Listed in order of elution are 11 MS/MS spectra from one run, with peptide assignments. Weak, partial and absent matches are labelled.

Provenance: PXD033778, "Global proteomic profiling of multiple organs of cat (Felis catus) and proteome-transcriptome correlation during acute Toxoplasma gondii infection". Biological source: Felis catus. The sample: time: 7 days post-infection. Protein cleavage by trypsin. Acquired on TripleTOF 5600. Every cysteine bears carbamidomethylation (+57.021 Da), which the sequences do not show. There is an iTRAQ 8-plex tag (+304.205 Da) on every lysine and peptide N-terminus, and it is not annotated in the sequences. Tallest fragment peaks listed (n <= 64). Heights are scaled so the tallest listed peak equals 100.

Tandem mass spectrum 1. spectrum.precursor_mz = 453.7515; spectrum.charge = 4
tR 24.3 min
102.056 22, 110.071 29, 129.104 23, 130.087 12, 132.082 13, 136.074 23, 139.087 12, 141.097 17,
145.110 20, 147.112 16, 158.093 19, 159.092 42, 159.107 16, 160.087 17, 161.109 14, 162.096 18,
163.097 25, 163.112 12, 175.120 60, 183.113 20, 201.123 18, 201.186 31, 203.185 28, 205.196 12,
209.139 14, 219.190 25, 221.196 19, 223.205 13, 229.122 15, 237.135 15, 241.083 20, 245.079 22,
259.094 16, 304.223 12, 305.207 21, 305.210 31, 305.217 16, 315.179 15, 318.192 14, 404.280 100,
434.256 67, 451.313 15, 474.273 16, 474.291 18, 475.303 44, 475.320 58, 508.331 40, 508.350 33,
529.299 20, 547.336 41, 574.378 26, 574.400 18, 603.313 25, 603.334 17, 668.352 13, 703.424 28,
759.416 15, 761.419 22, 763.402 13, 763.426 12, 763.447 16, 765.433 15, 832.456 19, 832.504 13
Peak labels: y1 451.31, y2 508.33, b1 404.28, b2 475.32, b3 574.38, b4 703.42, b5 832.46, cleaved tag 305.21
Call: VAVEEVDEEGK
Confidence: firm, 99%
Close rivals: none
Formula: C64[13C]14H130N18[15N]2O28; Observed mass: 1810.977 Da

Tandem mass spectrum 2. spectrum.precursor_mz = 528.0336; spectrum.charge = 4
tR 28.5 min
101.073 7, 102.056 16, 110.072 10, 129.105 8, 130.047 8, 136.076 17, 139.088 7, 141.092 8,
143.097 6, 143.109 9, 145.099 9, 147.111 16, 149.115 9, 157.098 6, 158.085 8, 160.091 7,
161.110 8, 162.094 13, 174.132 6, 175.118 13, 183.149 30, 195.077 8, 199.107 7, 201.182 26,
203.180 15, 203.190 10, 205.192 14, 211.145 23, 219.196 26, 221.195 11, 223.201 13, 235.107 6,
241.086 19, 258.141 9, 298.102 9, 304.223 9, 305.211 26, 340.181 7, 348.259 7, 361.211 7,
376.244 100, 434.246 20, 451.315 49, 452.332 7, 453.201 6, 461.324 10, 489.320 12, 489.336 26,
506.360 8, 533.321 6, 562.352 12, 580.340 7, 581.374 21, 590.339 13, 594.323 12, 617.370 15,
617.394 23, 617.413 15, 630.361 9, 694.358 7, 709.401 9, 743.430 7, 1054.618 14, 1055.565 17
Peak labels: y1 451.32, y3 709.40, b1 376.24, b2 489.34, b3 617.39, y2-H2O 562.35, a1 348.26, cleaved tag 305.21
Call: ALQPLEEGEEEEK
Confidence: good, 90%
Close rivals: none
Formula: C77[13C]14H149N21[15N]2O33; Observed mass: 2108.105 Da

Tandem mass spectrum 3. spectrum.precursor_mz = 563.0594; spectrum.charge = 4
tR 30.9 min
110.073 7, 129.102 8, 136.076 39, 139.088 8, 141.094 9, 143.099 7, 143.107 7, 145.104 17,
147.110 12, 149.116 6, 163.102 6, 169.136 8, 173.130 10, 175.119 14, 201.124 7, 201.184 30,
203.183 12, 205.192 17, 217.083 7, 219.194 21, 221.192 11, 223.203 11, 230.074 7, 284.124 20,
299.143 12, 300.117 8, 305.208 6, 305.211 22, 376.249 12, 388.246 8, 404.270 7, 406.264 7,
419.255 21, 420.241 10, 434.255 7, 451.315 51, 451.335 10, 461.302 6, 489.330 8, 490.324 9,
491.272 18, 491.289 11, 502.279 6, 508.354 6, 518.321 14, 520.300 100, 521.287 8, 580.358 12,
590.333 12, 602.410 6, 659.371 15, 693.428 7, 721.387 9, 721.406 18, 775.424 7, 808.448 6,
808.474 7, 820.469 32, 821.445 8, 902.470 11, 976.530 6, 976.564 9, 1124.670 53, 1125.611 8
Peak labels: y1 451.32, y2 580.36, y4 808.47, y6 976.56, b1 406.26, b2 520.30, int(PAD) 284.12, cleaved tag 305.21
Call: TNPVEGLSGNPADLEK
Confidence: good, 90%
Close rivals: none
Formula: C83[13C]14H161N25[15N]2O33; Observed mass: 2248.208 Da

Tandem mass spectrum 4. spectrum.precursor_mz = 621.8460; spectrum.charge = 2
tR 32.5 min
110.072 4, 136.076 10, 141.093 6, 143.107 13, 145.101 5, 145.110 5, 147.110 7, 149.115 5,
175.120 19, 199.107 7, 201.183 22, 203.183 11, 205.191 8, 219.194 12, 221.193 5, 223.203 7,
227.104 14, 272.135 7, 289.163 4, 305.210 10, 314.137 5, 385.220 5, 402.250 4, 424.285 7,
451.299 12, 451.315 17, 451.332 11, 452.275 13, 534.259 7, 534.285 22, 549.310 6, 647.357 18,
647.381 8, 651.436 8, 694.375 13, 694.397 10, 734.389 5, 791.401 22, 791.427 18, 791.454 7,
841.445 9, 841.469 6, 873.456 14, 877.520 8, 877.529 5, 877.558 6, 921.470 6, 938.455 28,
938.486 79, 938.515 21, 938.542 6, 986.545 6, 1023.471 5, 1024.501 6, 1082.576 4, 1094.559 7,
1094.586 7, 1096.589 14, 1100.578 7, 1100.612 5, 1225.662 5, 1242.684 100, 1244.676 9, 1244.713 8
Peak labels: y1 175.12, y2 289.16, y3 402.25, y4 549.31, y6 734.39, y7 791.43, b1 452.28, b4 694.38, b5 841.45, y2-NH3 272.14, y3-NH3 385.22, a1 424.29, precursor 1242.68, cleaved tag 305.21
Call: FGNAFLNR
Confidence: good, 90%
Close rivals: none
Formula: C50[13C]7H87N16[15N]O14; Observed mass: 1241.677 Da

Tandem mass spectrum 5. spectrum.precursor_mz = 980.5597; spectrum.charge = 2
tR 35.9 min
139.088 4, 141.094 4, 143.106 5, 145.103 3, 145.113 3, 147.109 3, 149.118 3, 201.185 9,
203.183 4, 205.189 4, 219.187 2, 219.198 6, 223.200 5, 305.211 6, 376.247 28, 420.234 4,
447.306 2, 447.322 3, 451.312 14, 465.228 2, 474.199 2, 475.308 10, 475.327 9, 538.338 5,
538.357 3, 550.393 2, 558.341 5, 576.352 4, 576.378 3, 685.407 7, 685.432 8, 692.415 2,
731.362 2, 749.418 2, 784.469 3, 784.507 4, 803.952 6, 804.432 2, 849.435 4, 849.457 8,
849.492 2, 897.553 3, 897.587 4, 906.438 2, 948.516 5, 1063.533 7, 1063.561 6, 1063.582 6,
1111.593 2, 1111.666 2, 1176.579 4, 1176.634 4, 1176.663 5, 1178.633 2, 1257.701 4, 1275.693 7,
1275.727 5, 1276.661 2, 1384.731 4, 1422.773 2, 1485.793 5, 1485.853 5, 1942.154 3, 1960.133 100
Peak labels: y1 451.31, y2 538.36, y3 685.41, y4 784.47, y5 897.59, y7 1111.67, y10 1384.73, y11 1485.79, b1 376.25, b2 475.33, b3 576.35, b6 849.46, b7 948.52, b8 1063.56, b9 1176.63, b10 1275.69, b11 1422.77, b3-H2O 558.34, b10-H2O 1257.70, a2 447.32, cleaved tag 305.21
Call: AVTGTDVDIVFSK
Confidence: firm, 99%
Close rivals: none
Formula: C74[13C]14H146N20[15N]2O27; Observed mass: 1959.105 Da

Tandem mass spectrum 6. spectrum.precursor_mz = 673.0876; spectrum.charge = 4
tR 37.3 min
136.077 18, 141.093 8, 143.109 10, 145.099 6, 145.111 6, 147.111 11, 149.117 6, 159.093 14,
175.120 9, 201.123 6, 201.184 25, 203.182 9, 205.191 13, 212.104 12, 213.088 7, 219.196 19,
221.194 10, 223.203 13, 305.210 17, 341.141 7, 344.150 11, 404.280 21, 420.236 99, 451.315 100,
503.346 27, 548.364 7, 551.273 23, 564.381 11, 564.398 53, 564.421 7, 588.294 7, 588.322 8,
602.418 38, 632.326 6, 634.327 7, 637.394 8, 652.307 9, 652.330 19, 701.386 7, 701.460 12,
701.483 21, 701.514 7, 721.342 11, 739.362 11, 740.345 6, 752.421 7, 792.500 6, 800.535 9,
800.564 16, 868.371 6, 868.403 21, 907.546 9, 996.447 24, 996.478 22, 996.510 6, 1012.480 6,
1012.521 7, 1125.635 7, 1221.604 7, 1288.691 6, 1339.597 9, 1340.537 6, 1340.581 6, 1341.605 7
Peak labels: y1 175.12, y6 701.39, y9 1012.52, b1 420.24, b3 632.33, imm(Y) 136.08
Call: DPDQTDGPGLTYLSSHIANVER
Confidence: tentative, 40%
Close rivals: something else - tentative, 60%
Observed mass: 2688.321 Da

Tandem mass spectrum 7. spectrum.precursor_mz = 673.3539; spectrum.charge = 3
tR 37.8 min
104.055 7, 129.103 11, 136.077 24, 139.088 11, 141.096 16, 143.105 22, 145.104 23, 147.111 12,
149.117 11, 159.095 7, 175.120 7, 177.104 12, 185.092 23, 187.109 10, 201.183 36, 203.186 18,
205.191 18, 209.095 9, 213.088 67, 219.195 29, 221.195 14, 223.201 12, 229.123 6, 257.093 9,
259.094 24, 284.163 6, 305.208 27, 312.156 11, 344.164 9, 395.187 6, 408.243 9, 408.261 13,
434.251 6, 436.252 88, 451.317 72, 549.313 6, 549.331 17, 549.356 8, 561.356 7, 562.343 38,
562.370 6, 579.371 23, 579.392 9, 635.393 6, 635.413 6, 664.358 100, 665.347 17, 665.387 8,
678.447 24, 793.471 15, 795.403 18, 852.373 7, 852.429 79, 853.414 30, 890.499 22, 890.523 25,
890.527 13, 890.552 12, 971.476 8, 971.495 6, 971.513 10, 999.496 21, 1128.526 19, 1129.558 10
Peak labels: y1 451.32, y2 579.37, y3 678.45, y4 793.47, y5 890.53, b1 436.25, b2 549.33, b3 664.36, b4 795.40, b5 852.43, b6 999.50, b7 1128.53, y2-NH3 562.34, a1 408.26, a6 971.50, int(PD-CO) 185.09, int(PD) 213.09, int(PDV) 312.16, imm(M) 104.06
Call: MIDMGFEPDVQK
Confidence: firm, 99%
Close rivals: none
Formula: C75[13C]14H144N20[15N]2O26S2; Observed mass: 2017.040 Da

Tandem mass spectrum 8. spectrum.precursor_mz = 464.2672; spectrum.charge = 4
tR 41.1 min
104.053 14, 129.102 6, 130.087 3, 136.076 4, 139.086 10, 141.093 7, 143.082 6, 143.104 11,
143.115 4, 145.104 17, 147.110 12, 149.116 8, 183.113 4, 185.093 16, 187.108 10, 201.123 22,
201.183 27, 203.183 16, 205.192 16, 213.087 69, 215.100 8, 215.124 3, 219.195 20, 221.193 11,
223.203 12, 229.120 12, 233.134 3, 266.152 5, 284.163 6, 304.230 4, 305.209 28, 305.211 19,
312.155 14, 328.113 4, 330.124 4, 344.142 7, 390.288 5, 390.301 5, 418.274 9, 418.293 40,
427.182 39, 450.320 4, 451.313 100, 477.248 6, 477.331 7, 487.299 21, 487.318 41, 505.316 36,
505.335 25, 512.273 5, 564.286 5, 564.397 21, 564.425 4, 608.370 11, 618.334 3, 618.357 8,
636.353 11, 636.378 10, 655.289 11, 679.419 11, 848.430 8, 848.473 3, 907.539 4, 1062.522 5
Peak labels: y1 451.31, y2 564.40, y3 679.42, y5 907.54, b1 418.29, b2 505.34, b3 636.38, b5 848.43, b7 1062.52, b2-H2O 487.32, b3-H2O 618.36, a1 390.30, a2 477.33, a3 608.37, int(PDV) 312.16, int(DLD) 344.14, int(PDVDLD) 655.29, imm(M) 104.05, cleaved tag 305.21
Call: ISMPDVDLDLK
Confidence: firm, 99%
Close rivals: none
Formula: C68[13C]14H140N18[15N]2O25S; Observed mass: 1853.040 Da

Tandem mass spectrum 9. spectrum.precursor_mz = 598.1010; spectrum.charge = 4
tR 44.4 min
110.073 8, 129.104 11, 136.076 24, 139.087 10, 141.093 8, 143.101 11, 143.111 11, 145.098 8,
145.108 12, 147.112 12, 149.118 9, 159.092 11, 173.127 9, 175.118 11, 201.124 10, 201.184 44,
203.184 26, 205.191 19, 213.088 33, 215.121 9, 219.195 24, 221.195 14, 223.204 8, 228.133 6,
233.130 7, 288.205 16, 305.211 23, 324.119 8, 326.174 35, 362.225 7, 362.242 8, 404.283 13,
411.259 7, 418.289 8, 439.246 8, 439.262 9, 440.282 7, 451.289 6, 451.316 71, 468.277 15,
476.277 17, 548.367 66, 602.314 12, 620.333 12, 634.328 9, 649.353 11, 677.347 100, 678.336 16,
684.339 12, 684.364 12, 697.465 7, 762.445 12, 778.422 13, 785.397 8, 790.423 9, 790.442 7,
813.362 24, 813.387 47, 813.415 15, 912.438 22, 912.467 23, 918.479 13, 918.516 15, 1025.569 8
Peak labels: y1 451.32, y2 548.37, b2 476.28, b4 620.33, b5 677.35, b6 790.44, b7 918.48, b4-H2O 602.31, a5 649.35, int(GGI) 228.13, cleaved tag 305.21
Call: GNSGGIQPDLLISLTAPK
Confidence: good, 90%
Close rivals: none
Formula: C92[13C]14H181N27[15N]2O32; Observed mass: 2388.375 Da

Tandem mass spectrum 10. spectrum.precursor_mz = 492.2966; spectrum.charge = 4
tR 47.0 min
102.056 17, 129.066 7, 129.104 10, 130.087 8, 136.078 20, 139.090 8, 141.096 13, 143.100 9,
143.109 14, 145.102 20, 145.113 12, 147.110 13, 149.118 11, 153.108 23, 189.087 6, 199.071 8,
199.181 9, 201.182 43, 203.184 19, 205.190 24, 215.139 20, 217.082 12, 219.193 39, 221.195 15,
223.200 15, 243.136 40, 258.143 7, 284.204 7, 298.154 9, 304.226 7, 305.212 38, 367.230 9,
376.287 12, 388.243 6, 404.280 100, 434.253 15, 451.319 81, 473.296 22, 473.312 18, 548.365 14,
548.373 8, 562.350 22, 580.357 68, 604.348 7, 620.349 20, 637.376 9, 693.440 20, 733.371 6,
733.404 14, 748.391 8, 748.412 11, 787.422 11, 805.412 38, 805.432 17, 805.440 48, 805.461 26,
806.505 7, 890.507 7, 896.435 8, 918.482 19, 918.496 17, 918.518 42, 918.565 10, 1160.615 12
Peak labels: y1 451.32, y2 580.36, y3 693.44, b1 404.28, b3 620.35, b4 748.41, b5 805.43, b6 918.52, y2-H2O 562.35, b2-H2O 473.30, b5-H2O 787.42, a1 376.29, cleaved tag 305.21
Call: VSEQGLIEILEK
Confidence: firm, 99%
Close rivals: none
Formula: C74[13C]14H152N20[15N]2O27; Observed mass: 1965.157 Da

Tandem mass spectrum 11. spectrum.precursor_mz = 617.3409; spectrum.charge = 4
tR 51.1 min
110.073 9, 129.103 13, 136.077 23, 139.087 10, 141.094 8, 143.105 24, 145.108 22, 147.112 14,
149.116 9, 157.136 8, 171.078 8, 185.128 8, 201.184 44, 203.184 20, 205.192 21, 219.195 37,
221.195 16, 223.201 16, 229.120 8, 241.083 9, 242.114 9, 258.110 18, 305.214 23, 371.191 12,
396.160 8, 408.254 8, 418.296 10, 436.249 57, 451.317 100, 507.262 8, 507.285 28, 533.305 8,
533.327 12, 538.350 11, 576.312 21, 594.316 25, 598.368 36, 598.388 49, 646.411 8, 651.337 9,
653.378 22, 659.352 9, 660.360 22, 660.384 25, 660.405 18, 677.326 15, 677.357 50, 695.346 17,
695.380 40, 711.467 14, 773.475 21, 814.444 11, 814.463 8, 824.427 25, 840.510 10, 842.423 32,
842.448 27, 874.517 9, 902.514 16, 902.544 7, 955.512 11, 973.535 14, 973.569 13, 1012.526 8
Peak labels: y1 451.32, y2 598.39, y3 711.47, y4 840.51, b1 436.25, b2 507.29, b3 594.32, b4 695.38, b5 842.45, b6 955.51, b7 1012.53, b3-H2O 576.31, b4-H2O 677.36, b5-H2O 824.43, a1 408.25, a5 814.44, int(IQE) 371.19, cleaved tag 305.21
Call: MASTFIGNSTAIQELFK
Confidence: good, 95%
Close rivals: none
Formula: C97[13C]14H180N26[15N]2O32S; Observed mass: 2465.334 Da